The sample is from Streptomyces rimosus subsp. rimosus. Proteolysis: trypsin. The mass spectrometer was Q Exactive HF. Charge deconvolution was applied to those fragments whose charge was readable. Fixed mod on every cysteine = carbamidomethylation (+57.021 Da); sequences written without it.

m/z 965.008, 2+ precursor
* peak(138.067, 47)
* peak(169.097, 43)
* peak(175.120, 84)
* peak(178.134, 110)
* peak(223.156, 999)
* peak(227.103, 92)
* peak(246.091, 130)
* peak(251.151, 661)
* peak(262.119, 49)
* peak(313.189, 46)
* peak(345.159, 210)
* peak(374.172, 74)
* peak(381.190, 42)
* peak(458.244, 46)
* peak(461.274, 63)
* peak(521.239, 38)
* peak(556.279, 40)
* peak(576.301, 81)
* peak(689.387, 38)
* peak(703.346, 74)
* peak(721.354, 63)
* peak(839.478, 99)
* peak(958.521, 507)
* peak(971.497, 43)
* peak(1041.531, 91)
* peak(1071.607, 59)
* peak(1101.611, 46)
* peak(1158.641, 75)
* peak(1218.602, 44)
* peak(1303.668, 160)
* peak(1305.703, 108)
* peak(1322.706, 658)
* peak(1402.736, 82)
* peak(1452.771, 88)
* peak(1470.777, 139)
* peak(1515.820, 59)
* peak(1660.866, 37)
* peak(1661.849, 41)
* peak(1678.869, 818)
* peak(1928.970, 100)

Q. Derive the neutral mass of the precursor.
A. By the relation M = (m/z − 1.00728) × 2, M is 1928.001 Da.

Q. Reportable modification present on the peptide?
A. No, nothing to report.

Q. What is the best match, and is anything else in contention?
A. HIPEFFSLPTAIDNSLK
Reliability: near certain

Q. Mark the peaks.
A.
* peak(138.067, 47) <none>
* peak(169.097, 43) <none>
* peak(175.120, 84) <none>
* peak(178.134, 110) <none>
* peak(223.156, 999) <a2>
* peak(227.103, 92) <internal PE>
* peak(246.091, 130) <none>
* peak(251.151, 661) <b2>
* peak(262.119, 49) <none>
* peak(313.189, 46) <none>
* peak(345.159, 210) <none>
* peak(374.172, 74) <internal PEF>
* peak(381.190, 42) <none>
* peak(458.244, 46) <none>
* peak(461.274, 63) <y4>
* peak(521.239, 38) <internal PEFF>
* peak(556.279, 40) <none>
* peak(576.301, 81) <y5>
* peak(689.387, 38) <y6>
* peak(703.346, 74) <none>
* peak(721.354, 63) <internal PEFFSL>
* peak(839.478, 99) <none>
* peak(958.521, 507) <y9>
* peak(971.497, 43) <b8>
* peak(1041.531, 91) <none>
* peak(1071.607, 59) <y10>
* peak(1101.611, 46) <none>
* peak(1158.641, 75) <y11>
* peak(1218.602, 44) <none>
* peak(1303.668, 160) <none>
* peak(1305.703, 108) <y12>
* peak(1322.706, 658) <none>
* peak(1402.736, 82) <none>
* peak(1452.771, 88) <y13>
* peak(1470.777, 139) <none>
* peak(1515.820, 59) <none>
* peak(1660.866, 37) <y15-H2O>
* peak(1661.849, 41) <y15-NH3>
* peak(1678.869, 818) <y15>
* peak(1928.970, 100) <none>

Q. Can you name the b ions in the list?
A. b2 and b8.

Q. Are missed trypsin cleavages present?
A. Zero missed sites.